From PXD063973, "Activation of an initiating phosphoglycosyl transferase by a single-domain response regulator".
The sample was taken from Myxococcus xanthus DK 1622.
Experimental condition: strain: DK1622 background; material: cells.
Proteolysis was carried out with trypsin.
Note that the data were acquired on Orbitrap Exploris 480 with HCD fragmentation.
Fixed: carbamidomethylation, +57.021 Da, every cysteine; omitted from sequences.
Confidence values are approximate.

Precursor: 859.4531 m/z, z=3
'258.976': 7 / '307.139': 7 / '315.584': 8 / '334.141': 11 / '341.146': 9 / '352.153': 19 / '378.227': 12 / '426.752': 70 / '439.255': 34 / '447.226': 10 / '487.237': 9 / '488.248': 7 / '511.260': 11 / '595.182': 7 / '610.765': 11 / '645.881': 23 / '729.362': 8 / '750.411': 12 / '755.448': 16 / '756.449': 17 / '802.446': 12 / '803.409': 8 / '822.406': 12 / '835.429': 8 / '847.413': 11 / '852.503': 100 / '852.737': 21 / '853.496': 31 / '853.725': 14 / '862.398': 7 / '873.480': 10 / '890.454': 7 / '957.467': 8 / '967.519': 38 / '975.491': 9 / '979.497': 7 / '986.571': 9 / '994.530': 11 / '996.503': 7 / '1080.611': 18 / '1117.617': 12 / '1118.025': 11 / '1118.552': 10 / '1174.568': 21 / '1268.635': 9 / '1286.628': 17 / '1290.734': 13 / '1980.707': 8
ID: SYTLPQDGLPDVPLLDPPVVEVGR
Posterior probability: 0.90
Modifications: none
Calculated mass: 2575.3534 Da
Error: -6.2 ppm
Matched intensity: 56%
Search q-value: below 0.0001
From protein: Putative glutamine amidotransferase domain-containing protein (MXAN_5863, Q1D023)
Protein's organism: Myxococcus xanthus
Residues whose order the peaks leave open: S1-T3, L4-G8, P10-V12, P13-L14, P18-R24
Assignments: b3-18 (334.14), internal PQD (341.15), b3 (352.15), y7(2+) (378.23), y8(2+) (426.75), internal PLLD (439.26), b4-18 (447.23), y12(2+) (645.88), y7 (755.45), y8 (852.50), b8 (862.40), b9-18 (957.47), y9 (967.52), b9 (975.49), y10 (1080.61), b12-18 (1268.64), b12 (1286.63), y12 (1290.73)